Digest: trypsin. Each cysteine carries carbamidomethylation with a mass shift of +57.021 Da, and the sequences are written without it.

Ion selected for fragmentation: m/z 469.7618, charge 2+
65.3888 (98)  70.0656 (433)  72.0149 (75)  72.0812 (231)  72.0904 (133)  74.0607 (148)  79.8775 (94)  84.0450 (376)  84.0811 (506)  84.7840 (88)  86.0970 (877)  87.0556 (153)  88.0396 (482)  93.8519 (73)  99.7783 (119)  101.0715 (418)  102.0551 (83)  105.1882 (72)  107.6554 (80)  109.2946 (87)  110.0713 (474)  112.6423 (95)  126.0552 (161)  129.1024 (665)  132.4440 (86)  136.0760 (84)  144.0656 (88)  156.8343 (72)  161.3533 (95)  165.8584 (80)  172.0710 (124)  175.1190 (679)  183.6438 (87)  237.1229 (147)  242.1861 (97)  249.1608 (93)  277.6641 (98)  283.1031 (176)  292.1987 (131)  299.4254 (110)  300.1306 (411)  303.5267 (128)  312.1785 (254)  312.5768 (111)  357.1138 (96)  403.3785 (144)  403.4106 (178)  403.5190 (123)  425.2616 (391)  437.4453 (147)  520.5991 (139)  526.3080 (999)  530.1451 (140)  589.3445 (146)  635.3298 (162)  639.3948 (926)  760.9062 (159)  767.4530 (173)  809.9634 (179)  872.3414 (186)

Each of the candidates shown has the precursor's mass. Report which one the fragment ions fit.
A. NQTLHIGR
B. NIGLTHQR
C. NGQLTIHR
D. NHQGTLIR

C; NGQLTIHR. A count of matched b and y ions gives 1 for A, 1 for B, 8 for C and 1 for D.

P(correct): 99%
Ion assignments:
  74.0607 imm(T)
  84.0450 imm(Q-NH3)
  86.0970 imm(L/I)
  87.0556 a1+
  101.0715 imm(Q)
  110.0713 imm(H)
  172.0710 b2+
  175.1190 y1+
  283.1031 b3-NH3+
  300.1306 b3+
  312.1785 y2+
  425.2616 y3+
  526.3080 y4+
  639.3948 y5+
  767.4530 y6+